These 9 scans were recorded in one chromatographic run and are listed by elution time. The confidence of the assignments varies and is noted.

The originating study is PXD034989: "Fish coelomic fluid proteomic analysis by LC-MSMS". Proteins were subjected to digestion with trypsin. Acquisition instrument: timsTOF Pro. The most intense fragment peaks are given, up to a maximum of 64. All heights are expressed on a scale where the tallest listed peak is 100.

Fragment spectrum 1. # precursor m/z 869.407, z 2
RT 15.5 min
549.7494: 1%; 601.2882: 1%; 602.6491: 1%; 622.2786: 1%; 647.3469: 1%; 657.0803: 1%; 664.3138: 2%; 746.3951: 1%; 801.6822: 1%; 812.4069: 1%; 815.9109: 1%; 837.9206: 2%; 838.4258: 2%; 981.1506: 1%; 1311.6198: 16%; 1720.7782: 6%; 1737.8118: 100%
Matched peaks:
b6+: 746.3951
parent+: 1737.8118
ID: RFQSINTENTEENR
Probability correct: 0.60

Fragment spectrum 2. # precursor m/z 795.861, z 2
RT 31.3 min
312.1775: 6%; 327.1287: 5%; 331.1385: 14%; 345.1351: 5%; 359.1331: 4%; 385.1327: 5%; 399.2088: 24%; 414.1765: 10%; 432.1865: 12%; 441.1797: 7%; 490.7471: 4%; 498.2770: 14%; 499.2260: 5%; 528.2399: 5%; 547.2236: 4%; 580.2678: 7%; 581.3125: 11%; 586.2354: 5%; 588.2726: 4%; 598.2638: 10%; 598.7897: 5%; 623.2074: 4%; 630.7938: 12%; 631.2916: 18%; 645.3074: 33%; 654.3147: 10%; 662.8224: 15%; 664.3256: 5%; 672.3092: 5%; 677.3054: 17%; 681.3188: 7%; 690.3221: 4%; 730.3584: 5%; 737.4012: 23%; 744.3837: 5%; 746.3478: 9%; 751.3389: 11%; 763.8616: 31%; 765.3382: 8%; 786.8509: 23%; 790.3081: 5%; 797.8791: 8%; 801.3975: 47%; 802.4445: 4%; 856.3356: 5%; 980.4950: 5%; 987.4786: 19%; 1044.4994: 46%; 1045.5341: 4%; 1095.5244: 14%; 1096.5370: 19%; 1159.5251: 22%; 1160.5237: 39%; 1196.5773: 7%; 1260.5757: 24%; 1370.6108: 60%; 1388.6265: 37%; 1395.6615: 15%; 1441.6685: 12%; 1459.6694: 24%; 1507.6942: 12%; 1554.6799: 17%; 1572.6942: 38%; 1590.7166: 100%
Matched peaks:
y2+ +HR: 312.1775
y3+ +S: 399.2088
y4+ +V: 498.2770
y5+ +M[Oxidation]: 645.3074
y6+ +V: 744.3837
y7+ +G: 801.3975
y8+ +W: 987.4786
y9+ +G: 1044.4994
y11+ +ES: 1260.5757
y11++: 630.7938
y12+ +Q: 1388.6265
y13+ +A: 1459.6694
b3+ +MAQ: 331.1385
b5+ +ES: 547.2236
b7+ +GW: 790.3081
y5-CH4SO+: 581.3125
y7-CH4SO+: 737.4012
y11-CH4SO+: 1196.5773
y11-CH4SO++: 598.7897
y12-H2O+: 1370.6108
y13-H2O+: 1441.6685
b6-H2O+: 586.2354
parent-CH4SO++: 763.8616
parent-H2O++: 786.8509
parent+: 1590.7166
ID: MAQESGWGVM[Oxidation]VSHR
Probability correct: 0.99

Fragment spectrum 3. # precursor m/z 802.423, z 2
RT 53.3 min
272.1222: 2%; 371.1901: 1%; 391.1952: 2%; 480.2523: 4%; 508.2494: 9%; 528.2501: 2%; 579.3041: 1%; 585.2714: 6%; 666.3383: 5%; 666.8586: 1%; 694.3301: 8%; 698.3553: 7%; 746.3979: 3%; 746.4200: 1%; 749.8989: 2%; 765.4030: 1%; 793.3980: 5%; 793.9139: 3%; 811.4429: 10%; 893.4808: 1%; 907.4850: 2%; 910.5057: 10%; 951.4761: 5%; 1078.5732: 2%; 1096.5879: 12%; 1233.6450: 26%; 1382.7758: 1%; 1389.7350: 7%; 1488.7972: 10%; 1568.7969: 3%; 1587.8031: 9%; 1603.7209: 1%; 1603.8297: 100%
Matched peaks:
y3+ +SER: 391.1952
y4+ +H: 528.2501
y5+ +G: 585.2714
y6+ +L: 698.3553
y7+ +I: 811.4429
y8+ +V: 910.5057
y9+ +W: 1096.5879
y10+ +H: 1233.6450
y11++ +V: 666.8586
y12+ +G: 1389.7350
y13+ +V: 1488.7972
b3+ +DVG: 272.1222
b4+ +V: 371.1901
b5+ +H: 508.2494
b6+ +W: 694.3301
b7+ +V: 793.3980
y8-NH3+: 893.4808
y9-H2O+: 1078.5732
a5+: 480.2523
a7+: 765.4030
parent-NH3++: 793.9139
parent+: 1603.8297
ID: DVGVHWVILGHSER
Probability correct: 0.99

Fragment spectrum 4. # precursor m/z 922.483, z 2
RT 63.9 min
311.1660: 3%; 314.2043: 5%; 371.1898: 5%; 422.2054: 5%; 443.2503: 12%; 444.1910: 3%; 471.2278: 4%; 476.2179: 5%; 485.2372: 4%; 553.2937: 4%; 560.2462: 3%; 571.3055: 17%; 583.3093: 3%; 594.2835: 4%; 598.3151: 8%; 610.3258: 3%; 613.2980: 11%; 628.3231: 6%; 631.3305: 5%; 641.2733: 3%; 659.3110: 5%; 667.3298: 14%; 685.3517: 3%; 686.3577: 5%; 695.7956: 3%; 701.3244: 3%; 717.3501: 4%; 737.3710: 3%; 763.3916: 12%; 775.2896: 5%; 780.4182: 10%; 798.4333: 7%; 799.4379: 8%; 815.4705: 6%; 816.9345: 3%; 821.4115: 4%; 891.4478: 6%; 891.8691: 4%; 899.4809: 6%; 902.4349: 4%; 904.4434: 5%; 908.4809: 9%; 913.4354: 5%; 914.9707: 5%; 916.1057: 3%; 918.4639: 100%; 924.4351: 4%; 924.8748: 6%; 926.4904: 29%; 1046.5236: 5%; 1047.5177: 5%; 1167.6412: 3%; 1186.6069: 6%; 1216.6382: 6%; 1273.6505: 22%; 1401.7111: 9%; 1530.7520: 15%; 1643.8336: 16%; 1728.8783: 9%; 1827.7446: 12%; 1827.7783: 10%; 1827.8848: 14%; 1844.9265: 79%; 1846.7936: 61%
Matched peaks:
y5+: 594.2835
y8+ +GGL: 821.4115
y9+ +P: 918.4639
y10+ +Q: 1046.5236
y12+ +GL: 1216.6382
y13+ +G: 1273.6505
y14+ +Q: 1401.7111
y15+ +E: 1530.7520
y16+ +I: 1643.8336
b3+ +TVI: 314.2043
b4+ +E: 443.2503
b5+ +Q: 571.3055
b6+ +G: 628.3231
b7+ +G: 685.3517
b8+ +L: 798.4333
b9+ +Q: 926.4904
b5-H2O+: 553.2937
b6-H2O+: 610.3258
b8-H2O+: 780.4182
b9-H2O+: 908.4809
IEQ internal: 371.1898
y10+ iso1: 1047.5177
ID: TVIEQGGLQPGGLNFDAK
Probability correct: 0.99

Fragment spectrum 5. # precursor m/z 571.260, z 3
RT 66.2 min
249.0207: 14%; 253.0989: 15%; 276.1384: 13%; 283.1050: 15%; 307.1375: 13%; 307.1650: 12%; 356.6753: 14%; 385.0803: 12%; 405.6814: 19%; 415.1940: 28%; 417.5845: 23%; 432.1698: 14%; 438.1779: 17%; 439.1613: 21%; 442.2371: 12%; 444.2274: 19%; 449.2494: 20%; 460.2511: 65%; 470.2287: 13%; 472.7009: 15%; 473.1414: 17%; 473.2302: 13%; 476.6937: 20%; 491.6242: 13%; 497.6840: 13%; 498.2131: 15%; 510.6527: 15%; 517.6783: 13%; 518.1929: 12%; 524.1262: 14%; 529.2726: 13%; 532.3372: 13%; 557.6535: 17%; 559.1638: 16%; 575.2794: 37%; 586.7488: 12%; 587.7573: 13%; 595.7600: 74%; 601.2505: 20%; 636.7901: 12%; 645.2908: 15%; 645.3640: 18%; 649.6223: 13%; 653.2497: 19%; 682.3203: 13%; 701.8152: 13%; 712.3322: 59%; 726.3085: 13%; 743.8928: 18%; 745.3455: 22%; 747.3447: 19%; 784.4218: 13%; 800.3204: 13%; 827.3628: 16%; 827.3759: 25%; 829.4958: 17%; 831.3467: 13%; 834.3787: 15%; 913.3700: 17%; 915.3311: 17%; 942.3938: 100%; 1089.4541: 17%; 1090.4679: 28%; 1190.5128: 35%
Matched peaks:
y4+: 460.2511
y5+ +D: 575.2794
y6+ +H: 712.3322
y6++: 356.6753
y7+ +D: 827.3628
y8+ +D: 942.3938
y9+ +F: 1089.4541
y10+ +T: 1190.5128
y10++: 595.7600
y11++ +V: 645.2908
b3+ +GFA: 276.1384
y4-H2O+: 442.2371
y10-H2O++: 586.7488
y11-NH3++: 636.7901
y13-H2O++: 745.3455
DHDA internal: 439.1613
ID: GFAFVTFDDHDAVDR
Probability correct: 0.99

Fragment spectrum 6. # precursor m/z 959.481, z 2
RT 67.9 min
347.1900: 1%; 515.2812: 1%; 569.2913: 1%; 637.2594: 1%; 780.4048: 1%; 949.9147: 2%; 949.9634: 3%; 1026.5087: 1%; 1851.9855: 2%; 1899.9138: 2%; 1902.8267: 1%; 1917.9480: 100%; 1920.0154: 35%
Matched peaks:
y3+ +AEK: 347.1900
y14++: 780.4048
b5+: 569.2913
parent+: 1917.9480
ID: KDDPLTNLNNAFEVAEK
Probability correct: 0.50
Other possibilities: KDDPITNLNNAFEVAEK (0.10)

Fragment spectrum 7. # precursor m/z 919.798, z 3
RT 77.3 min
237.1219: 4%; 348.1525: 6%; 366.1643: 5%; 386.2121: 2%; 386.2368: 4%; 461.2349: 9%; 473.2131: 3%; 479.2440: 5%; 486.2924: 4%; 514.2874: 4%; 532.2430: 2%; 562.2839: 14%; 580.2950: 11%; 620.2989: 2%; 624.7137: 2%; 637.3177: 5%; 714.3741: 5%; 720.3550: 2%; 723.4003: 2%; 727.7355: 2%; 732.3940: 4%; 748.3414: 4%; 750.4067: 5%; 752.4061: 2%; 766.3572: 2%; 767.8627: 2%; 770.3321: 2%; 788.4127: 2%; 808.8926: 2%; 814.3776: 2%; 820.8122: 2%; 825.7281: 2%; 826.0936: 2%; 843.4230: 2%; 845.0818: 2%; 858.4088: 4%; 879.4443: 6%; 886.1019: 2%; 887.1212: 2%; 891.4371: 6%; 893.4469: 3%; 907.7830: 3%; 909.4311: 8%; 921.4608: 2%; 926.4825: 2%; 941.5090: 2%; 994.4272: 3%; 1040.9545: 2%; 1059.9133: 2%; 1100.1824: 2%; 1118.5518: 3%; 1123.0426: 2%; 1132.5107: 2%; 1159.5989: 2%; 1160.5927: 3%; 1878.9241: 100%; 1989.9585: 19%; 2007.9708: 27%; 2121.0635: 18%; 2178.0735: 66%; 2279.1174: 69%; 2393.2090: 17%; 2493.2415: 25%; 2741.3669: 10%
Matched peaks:
y5+: 532.2430
y8+ +YTI: 909.4311
y10+ +HI: 1159.5989
y16++: 891.4371
y17+ +P: 1878.9241
y18+ +E: 2007.9708
y19+ +L: 2121.0635
y20+ +G: 2178.0735
y21+ +T: 2279.1174
y23+ +TI: 2493.2415
b3+ +TYT: 366.1643
b4+ +I: 479.2440
b5+ +T: 580.2950
b6+ +G: 637.3177
b7+ +L: 750.4067
b8+ +E: 879.4443
y18-H2O+: 1989.9585
b3-H2O+: 348.1525
b4-H2O+: 461.2349
b5-H2O+: 562.2839
b7-H2O+: 732.3940
a2+: 237.1219
y10+ iso1: 1160.5927
ID: TYTITGLEPGTSYTIHIYTINGDAR
Probability correct: 0.90

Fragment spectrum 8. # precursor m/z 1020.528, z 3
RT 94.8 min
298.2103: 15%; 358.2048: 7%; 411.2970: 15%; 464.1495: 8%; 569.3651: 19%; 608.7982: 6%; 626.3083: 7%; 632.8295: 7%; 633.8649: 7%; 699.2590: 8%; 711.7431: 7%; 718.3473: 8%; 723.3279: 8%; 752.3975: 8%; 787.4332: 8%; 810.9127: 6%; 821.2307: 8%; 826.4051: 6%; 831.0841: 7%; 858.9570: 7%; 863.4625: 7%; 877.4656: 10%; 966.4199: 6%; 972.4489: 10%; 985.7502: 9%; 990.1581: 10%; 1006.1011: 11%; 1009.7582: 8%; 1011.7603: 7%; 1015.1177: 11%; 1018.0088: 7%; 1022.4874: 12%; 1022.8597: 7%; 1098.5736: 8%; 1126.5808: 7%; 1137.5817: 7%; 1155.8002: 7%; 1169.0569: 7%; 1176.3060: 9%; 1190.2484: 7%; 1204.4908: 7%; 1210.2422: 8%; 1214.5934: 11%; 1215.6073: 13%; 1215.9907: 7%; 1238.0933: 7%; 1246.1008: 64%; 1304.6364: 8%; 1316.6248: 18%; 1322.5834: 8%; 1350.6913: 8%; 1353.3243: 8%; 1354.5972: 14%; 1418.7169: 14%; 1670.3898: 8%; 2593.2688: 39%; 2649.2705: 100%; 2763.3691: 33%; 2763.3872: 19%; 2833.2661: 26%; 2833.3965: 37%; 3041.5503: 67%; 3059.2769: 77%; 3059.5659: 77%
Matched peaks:
y3+ +NPK: 358.2048
y8+: 863.4625
y11+ +GM[Oxidation]F: 1214.5934
y20++: 1169.0569
y22++ +PG: 1246.1008
y24+ +GT: 2649.2705
y26+ +AL: 2833.3965
b3+ +LIA: 298.2103
b4+ +L: 411.2970
b6+ +GT: 569.3651
y24-NH3++: 1316.6248
parent+: 3059.5659
y11+ iso1: 1215.6073
ID: LIALGTPGTWDHITQQIGM[Oxidation]FSFTGLNPK
Probability correct: 0.90

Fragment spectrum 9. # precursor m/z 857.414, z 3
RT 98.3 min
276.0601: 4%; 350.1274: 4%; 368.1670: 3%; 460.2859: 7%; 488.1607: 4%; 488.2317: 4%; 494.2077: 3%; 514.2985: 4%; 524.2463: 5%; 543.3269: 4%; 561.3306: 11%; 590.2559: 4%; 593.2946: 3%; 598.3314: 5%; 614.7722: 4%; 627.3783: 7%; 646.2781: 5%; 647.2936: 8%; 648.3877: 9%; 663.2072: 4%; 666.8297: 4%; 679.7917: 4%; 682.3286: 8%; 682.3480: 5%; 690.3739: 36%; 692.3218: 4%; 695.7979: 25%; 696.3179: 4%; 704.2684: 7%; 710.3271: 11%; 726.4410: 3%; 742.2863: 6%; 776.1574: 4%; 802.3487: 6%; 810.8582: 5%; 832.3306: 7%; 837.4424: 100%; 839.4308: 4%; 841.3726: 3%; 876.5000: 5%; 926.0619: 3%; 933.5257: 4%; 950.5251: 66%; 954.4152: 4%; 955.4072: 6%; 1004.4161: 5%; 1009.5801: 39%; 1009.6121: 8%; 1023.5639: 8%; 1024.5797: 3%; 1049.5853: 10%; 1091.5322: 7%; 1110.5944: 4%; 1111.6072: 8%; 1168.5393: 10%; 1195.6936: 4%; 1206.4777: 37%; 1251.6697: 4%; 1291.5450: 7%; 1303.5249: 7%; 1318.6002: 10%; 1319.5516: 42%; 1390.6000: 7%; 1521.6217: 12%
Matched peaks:
y4+: 460.2859
y5+ +T: 561.3306
y6+ +E: 690.3739
y7+ +F: 837.4424
y8+ +L: 950.5251
y9+ +V: 1049.5853
y11+ +AM: 1251.6697
b7+: 704.2684
b8+ +Q: 832.3306
b10+ +TA: 1004.4161
b12+ +SD: 1206.4777
b13+ +L: 1319.5516
b14+ +A: 1390.6000
b15+ +M: 1521.6217
y5-H2O+: 543.3269
ID: VSTDGEDQTASDLAMVLFETATLR
Probability correct: 0.99